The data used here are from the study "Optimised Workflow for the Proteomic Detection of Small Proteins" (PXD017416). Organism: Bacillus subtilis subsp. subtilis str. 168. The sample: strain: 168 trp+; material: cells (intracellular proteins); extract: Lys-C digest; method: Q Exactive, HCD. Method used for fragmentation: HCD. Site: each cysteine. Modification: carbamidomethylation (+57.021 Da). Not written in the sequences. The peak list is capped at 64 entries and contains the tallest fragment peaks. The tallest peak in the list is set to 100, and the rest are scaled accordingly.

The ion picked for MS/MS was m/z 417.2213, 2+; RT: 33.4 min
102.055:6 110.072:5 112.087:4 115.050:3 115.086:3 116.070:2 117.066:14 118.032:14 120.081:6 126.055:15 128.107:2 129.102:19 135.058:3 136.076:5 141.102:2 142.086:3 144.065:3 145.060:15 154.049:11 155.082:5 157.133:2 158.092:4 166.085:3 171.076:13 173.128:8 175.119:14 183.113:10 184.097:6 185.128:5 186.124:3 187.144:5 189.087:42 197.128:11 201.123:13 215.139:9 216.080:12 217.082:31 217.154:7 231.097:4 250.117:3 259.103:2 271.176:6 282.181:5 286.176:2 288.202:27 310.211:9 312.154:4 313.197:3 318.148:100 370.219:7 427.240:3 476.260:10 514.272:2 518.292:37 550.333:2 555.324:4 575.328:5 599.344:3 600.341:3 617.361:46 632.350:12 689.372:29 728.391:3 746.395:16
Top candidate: SGGGVRPGF
Certainty: probable
Other possibilities: SEVTELR - outside chance
Different peptides fit this precursor.
Modified residues: none
Chemical formula: C36H56N12O11
Theoretical neutral mass: 832.4192 Da
Share of listed intensity explained: 18%
Backbone bonds with an ion: 7 of 8
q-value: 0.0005
From protein: Large ribosomal subunit protein uL15 (rplO, P19946)
Organism: Bacillus subtilis
Order taken from the database: P7-G8
What each peak is, taking the likeliest candidate:
ion	m/z
y(7)	689.372
y(8)	746.395
b(2)	145.060
a(2)	117.066
y(6)	632.350
y(4)	476.260
imm. F	120.081
y(5)	575.328
imm. R-NH3	112.087
y(1)	166.085
b(6)	514.272
b(4)	259.103